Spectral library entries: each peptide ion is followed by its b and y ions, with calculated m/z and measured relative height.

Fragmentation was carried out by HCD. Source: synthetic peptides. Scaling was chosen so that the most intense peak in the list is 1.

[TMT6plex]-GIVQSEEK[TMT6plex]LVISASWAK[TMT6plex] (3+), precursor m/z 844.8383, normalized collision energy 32
287.192;0.098 <b1>
317.200;0.043 <y3^2>
376.276;0.413 <y1>
400.276;0.163 <b2>
447.313;0.185 <y2>
499.344;0.120 <b3>
627.403;0.098 <b4>
633.392;0.109 <y3>
665.393;0.283 <b8^2>
714.435;0.054 <b5>
720.424;0.163 <y4>
721.935;0.337 <b9^2>
771.469;0.391 <b10^2>
780.997;0.065 <y10^2>
791.461;0.109 <y5>
828.011;0.207 <b11^2>
843.477;0.065 <b6>
845.519;1.000 <y11^2>
871.527;0.130 <b12^2>
878.493;0.261 <y6>
907.045;0.054 <b13^2>
910.040;0.022 <y12^2>
950.561;0.098 <b14^2>
953.556;0.043 <y13^2>
972.520;0.087 <b7>
991.577;0.207 <y7>
1017.585;0.054 <y14^2>
1043.601;0.043 <b15^2>
1067.120;0.065 <y15^2>
1079.120;0.043 <b16^2>
1090.646;0.120 <y8>
1123.662;0.011 <y16^2>
1203.730;0.054 <y9>
1329.778;0.022 <b8>
1442.862;0.011 <b9>
1541.930;0.022 <b10>
1655.014;0.011 <b11>

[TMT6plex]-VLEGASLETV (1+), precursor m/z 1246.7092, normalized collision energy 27
329.239;0.240 <b1>
442.323;0.240 <b2>
571.365;0.580 <b3>
628.387;0.210 <b4>
699.424;0.540 <b5>
786.456;0.540 <b6>
805.394;0.020 <y8>
899.540;0.590 <b7>
918.478;0.110 <y9>
1028.583;1.000 <b8>
1129.630;0.510 <b9>

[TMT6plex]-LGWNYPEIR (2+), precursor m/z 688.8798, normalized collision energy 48
175.119;1.000 <y1>
288.203;0.950 <y2>
343.254;0.380 <b1>
400.276;0.520 <b2>
417.246;0.020 <y3>
514.298;0.180 <y4>
586.355;0.260 <b3>
677.362;0.060 <y5>
700.398;0.530 <b4>
791.405;0.040 <y6>
863.461;0.080 <b5>
977.484;0.010 <y7>
1034.505;0.050 <y8>

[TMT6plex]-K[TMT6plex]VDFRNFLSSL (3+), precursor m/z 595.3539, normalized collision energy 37
132.102;0.260 <y1>
219.134;0.310 <y2>
294.218;0.160 <b1^2>
306.166;0.040 <y3>
343.752;0.070 <b2^2>
401.265;1.000 <b3^2>
474.800;0.060 <b4^2>
552.850;0.060 <b5^2>
609.872;0.080 <b6^2>
683.406;0.210 <b7^2>
739.948;0.200 <b8^2>
783.464;0.130 <b9^2>
801.523;0.170 <b3>
826.980;0.050 <b10^2>
836.462;0.050 <y7>
983.531;0.470 <y8>
1098.558;0.040 <y9>
1197.626;0.050 <y10>